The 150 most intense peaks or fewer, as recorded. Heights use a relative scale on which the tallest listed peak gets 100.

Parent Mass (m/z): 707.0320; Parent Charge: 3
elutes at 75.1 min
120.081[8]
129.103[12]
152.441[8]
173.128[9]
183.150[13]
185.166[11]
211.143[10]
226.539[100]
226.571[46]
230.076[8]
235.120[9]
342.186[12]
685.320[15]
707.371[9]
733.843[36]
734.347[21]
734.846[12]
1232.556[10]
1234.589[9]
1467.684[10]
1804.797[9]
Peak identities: 733.843 = y11^2 | 734.347 = y11^2 iso1 | 685.320 = y10^2 | 342.186 = b3 | 734.846 = y11^2 iso2 | 1232.556 = y9
ID: MPLVLVPHDVYHEDWIR [good]
Modified residues: none
Elemental formula: C99H147N25O25S
Monoisotopic mass: 2118.0721 Da
Cleavages seen: 4 of 16
Neutral mass: 2118.074 Da
Order not shown by the fragments: M1-L3, V4-V6, D9-R17

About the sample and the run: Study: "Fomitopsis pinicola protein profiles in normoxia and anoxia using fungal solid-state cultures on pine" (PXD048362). Sample species: Fomitopsis pinicola. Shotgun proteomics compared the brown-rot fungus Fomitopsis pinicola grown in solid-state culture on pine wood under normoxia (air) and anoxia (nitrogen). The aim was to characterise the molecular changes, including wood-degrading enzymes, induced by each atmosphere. Protein cleavage by trypsin. Instrument for these spectra: Orbitrap Exploris 480.